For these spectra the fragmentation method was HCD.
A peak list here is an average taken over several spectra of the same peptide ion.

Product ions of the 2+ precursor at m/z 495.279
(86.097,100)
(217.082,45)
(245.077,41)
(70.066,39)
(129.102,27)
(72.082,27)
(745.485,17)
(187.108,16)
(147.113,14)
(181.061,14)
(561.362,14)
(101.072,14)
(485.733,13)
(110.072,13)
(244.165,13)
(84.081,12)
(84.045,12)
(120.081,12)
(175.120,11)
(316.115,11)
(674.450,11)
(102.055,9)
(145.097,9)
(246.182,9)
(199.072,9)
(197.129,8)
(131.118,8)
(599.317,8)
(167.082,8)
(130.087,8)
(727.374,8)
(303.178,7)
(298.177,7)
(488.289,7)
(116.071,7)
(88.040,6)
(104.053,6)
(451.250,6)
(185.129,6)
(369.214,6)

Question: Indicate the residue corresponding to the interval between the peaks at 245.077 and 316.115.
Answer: With a residue mass of 71.037, alanine (A) matches the gap of 71.038.

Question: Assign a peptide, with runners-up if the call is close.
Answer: DEALTTIVK
Confidence: 0.99

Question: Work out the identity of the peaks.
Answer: 72.082 -> Imm-V, 84.045 -> Imm-E-H2O, 84.081 -> Imm-K-NH3, 86.097 -> Imm-L/I, 88.040 -> a1, 102.055 -> Imm-E, 129.102 -> y1-H2O, 130.087 -> y1-NH3, 147.113 -> y1, 185.129 -> internal-AL, 217.082 -> a2, 245.077 -> b2, 246.182 -> y2, 316.115 -> b3, 561.362 -> y5, 674.450 -> y6, 745.485 -> y7

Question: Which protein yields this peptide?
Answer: Oxalyl-CoA decarboxylase (oxc, P0AFI0), residues 178 to 186.

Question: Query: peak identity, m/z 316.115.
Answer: m/z 316.115 represents b3, namely the first 3 residues (DEA), charge 1+.